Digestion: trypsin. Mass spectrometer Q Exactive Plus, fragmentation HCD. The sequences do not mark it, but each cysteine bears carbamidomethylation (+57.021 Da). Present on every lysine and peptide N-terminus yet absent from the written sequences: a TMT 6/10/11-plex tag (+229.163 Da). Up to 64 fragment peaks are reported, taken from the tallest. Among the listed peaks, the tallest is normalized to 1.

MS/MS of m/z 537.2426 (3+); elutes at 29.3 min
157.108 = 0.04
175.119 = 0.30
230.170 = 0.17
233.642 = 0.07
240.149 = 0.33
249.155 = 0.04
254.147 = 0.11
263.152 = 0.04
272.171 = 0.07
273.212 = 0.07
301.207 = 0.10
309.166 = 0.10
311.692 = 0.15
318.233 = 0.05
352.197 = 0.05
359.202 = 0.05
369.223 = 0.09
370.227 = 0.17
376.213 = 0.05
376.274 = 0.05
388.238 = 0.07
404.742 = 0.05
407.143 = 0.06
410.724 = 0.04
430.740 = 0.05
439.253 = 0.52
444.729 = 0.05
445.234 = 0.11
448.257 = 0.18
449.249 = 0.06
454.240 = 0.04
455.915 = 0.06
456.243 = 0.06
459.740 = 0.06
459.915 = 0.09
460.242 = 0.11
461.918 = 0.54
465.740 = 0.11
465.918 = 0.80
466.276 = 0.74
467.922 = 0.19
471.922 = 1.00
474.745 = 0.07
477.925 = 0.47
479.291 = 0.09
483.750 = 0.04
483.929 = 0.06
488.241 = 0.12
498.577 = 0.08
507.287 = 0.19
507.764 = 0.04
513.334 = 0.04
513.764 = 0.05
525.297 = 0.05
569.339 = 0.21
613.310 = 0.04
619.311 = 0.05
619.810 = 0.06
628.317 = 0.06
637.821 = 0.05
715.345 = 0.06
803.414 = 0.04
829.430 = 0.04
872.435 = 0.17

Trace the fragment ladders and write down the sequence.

The precursor's neutral mass is 1608.706 Da, given m/z 537.2426 and charge 3+.

y ladder as read from the C-terminus, with water plus a proton (19.018) as the base:
y1 175.119: +156.101 = R
y2 272.171: +97.052 = P
y3 369.223: +97.052 = P
y4 466.276: +97.053 = P
Last y -> MH+ (whole peptide): 1143.44 = a gap, not read here

b-ion ladder, read starting at the N-terminus, from a single proton (1.007):
b1 301.207: +300.200 = A with the terminal +229.16
b2 388.238: +87.031 = S
b3 525.297: +137.059 = H

Between the cleavages of b 525.297 and y 466.276, by the precursor mass: 619.15 = a gap, not read here

Reading, N- to C-terminus: ASH(619.15 Da)PPPR (unresolved stretches are given as masses).

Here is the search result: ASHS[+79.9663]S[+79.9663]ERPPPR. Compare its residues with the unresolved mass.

S[+79.9663]S[+79.9663]ER weighs 619.140, for the gap of 619.15.
Its calculated mass is 1608.701 Da, and the precursor gives 1608.706.

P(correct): 0.90
Other possibilities: AS[+79.9663]HSS[+79.9663]ERPPPR [0.05]
Peak identities for the leading candidate:
y1-18: 157.11
y1: 175.12
tag ion: 230.17
y4^2+: 233.64
b3-18^2+: 254.15
b3^2+: 263.15
y2: 272.17
a1: 273.21
b1: 301.21
y5^2+: 311.69
y3-17: 352.20
y3: 369.22
b2-18: 370.23
y6^2+: 376.21
b2: 388.24
y7-98^2+: 410.72
y4-17: 449.25
y4: 466.28
b3-18: 507.29
b3: 525.30